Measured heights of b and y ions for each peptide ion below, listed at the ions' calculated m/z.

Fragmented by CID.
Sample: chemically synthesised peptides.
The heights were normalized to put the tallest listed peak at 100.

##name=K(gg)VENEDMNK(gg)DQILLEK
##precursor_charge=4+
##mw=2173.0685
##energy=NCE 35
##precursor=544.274
| mz | rel_int | label |
| ---: | ---: | ---: |
| 251.665 | 8 | y4++ |
| 276.155 | 5 | y2+ |
| 293.153 | 2 | b4++ |
| 308.207 | 5 | y5++ |
| 342.214 | 8 | b2+ |
| 357.674 | 15 | b5++ |
| 367.549 | 2 | y8+++ |
| 372.237 | 5 | y6++ |
| 389.239 | 42 | y3+ |
| 405.563 | 2 | y9+++ |
| 415.188 | 29 | b6++ |
| 429.750 | 8 | y7++ |
| 439.535 | 6 | b9+++ |
| 449.243 | 6 | y10+++ |
| 471.256 | 20 | b3+ |
| 477.877 | 19 | b10+++ |
| 480.708 | 13 | b7++ |
| 487.585 | 20 | y11+++ |
| 502.324 | 100 | y4+ |
| 520.563 | 50 | b11+++ |
| 537.730 | 21 | b8++ |
| 550.819 | 3 | y8++ |
| 558.258 | 16 | b12+++ |
| 568.614 | 4 | y13+++ |
| 585.299 | 11 | b4+ |
| 595.953 | 29 | b13+++ |
| 607.841 | 25 | y9++ |
| 611.628 | 2 | y14+++ |
| 615.408 | 34 | y5+ |
| 633.647 | 7 | b14+++ |
| 644.651 | 9 | y15+++ |
| 658.799 | 15 | b9++ |
| 673.361 | 27 | y10++ |
| 676.662 | 7 | b15+++ |
| 714.342 | 8 | b5+ |
| 716.312 | 30 | b10++ |
| 730.874 | 35 | y11++ |
| 743.466 | 11 | y6+ |
| 780.341 | 64 | b11++ |
| 795.396 | 2 | y12++ |
| 829.369 | 9 | b6+ |
| 836.883 | 34 | b12++ |
| 852.417 | 4 | y13++ |
| 858.493 | 2 | y7+ |
| 893.425 | 4 | b13++ |
| 960.409 | 2 | b7+ |

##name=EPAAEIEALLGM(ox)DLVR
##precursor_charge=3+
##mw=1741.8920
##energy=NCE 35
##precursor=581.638
| mz | rel_int | label |
| ---: | ---: | ---: |
| 175.119 | 7 | y1+ |
| 227.103 | 6 | b2+ |
| 274.187 | 17 | y2+ |
| 298.140 | 4 | b3+ |
| 325.171 | 4 | y5++ |
| 353.681 | 15 | y6++ |
| 369.177 | 2 | b4+ |
| 387.271 | 4 | y3+ |
| 410.223 | 29 | y7++ |
| 466.765 | 9 | y8++ |
| 502.298 | 13 | y4+ |
| 566.805 | 15 | y10++ |
| 611.304 | 1 | b6+ |
| 623.347 | 35 | y11++ |
| 649.334 | 15 | y5+ |
| 687.869 | 27 | y12++ |
| 706.355 | 100 | y6+ |
| 723.387 | 11 | y13++ |
| 740.346 | 3 | b7+ |
| 758.906 | 18 | y14++ |
| 807.432 | 2 | y15++ |
| 811.383 | 14 | b8+ |
| 819.439 | 18 | y7+ |
| 924.467 | 28 | b9+ |
| 1037.551 | 4 | b10+ |
| 1356.635 | 2 | b13+ |

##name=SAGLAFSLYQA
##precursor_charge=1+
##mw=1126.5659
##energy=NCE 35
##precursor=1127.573
| mz | rel_int | label |
| ---: | ---: | ---: |
| 381.177 | 3 | y3+ |
| 494.261 | 1 | y4+ |
| 547.287 | 6 | b6+ |
| 581.293 | 8 | y5+ |
| 634.320 | 4 | b7+ |
| 728.361 | 17 | y6+ |
| 747.404 | 28 | b8+ |
| 799.398 | 11 | y7+ |
| 910.467 | 59 | b9+ |
| 912.483 | 3 | y8+ |
| 969.504 | 11 | y9+ |
| 1038.526 | 100 | b10+ |
| 1040.541 | 8 | y10+ |

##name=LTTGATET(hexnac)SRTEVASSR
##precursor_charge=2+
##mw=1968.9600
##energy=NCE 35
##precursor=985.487
| mz | rel_int | label |
| ---: | ---: | ---: |
| 349.183 | 7 | y3+ |
| 420.220 | 11 | y4+ |
| 444.245 | 3 | b5+ |
| 519.289 | 58 | y5+ |
| 611.302 | 3 | b10++ |
| 648.823 | 100 | y10++ |
| 661.825 | 1 | b11++ |
| 674.336 | 2 | b7+ |
| 713.344 | 11 | y11++ |
| 726.347 | 8 | b12++ |
| 749.379 | 29 | y7+ |
| 763.868 | 8 | y12++ |
| 775.881 | 2 | b13++ |
| 799.387 | 8 | y13++ |
| 811.399 | 1 | b14++ |
| 827.898 | 20 | y14++ |
| 854.915 | 2 | b15++ |
| 878.421 | 28 | y15++ |
| 898.431 | 5 | b16++ |
| 905.480 | 3 | y8+ |
| 928.945 | 6 | y16++ |
| 978.463 | 4 | b8+ |
| 992.512 | 3 | y9+ |
| 1221.596 | 8 | b10+ |
| 1296.639 | 7 | y10+ |
| 1322.643 | 3 | b11+ |
| 1425.682 | 2 | y11+ |
| 1451.686 | 56 | b12+ |
| 1550.754 | 9 | b13+ |
| 1621.792 | 12 | b14+ |
| 1654.788 | 2 | y14+ |
| 1708.824 | 8 | b15+ |
| 1755.836 | 1 | y15+ |
| 1795.856 | 13 | b16+ |

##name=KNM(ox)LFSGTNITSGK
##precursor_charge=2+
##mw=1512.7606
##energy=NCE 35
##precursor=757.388
| mz | rel_int | label |
| ---: | ---: | ---: |
| 243.145 | 1 | b2+ |
| 291.166 | 18 | y3+ |
| 389.209 | 2 | y8++ |
| 390.181 | 23 | b3+ |
| 392.214 | 36 | y4+ |
| 448.221 | 1 | b8++ |
| 503.265 | 23 | b4+ |
| 505.298 | 11 | y5+ |
| 506.259 | 2 | y10++ |
| 561.784 | 1 | b10++ |
| 562.801 | 1 | y11++ |
| 612.308 | 4 | b11++ |
| 619.341 | 17 | y6+ |
| 636.319 | 3 | y12++ |
| 650.333 | 40 | b5+ |
| 655.824 | 4 | b12++ |
| 684.335 | 5 | b13++ |
| 693.340 | 11 | y13++ |
| 720.389 | 13 | y7+ |
| 737.365 | 15 | b6+ |
| 777.410 | 45 | y8+ |
| 794.387 | 5 | b7+ |
| 864.442 | 92 | y9+ |
| 895.434 | 5 | b8+ |
| 1009.477 | 5 | b9+ |
| 1011.511 | 76 | y10+ |
| 1122.561 | 27 | b10+ |
| 1124.595 | 100 | y11+ |
| 1223.609 | 12 | b11+ |
| 1271.630 | 6 | y12+ |
| 1310.641 | 7 | b12+ |
| 1367.662 | 4 | b13+ |
| 1385.673 | 3 | y13+ |

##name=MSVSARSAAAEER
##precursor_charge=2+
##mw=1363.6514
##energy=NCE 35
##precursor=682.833
| mz | rel_int | label |
| ---: | ---: | ---: |
| 219.080 | 1 | b2+ |
| 304.162 | 62 | y2+ |
| 318.148 | 1 | b3+ |
| 360.179 | 1 | b7++ |
| 405.180 | 2 | b4+ |
| 433.204 | 2 | y3+ |
| 445.228 | 2 | y8++ |
| 480.746 | 3 | y9++ |
| 504.241 | 5 | y4+ |
| 524.263 | 2 | y10++ |
| 531.256 | 2 | b11++ |
| 573.797 | 6 | y11++ |
| 575.278 | 8 | y5+ |
| 595.777 | 1 | b12++ |
| 617.313 | 2 | y12++ |
| 632.318 | 8 | b6+ |
| 646.315 | 12 | y6+ |
| 719.350 | 3 | b7+ |
| 733.348 | 21 | y7+ |
| 790.388 | 4 | b8+ |
| 861.425 | 10 | b9+ |
| 932.462 | 11 | b10+ |
| 1047.518 | 2 | y10+ |
| 1061.504 | 100 | b11+ |
| 1146.586 | 3 | y11+ |
| 1190.547 | 26 | b12+ |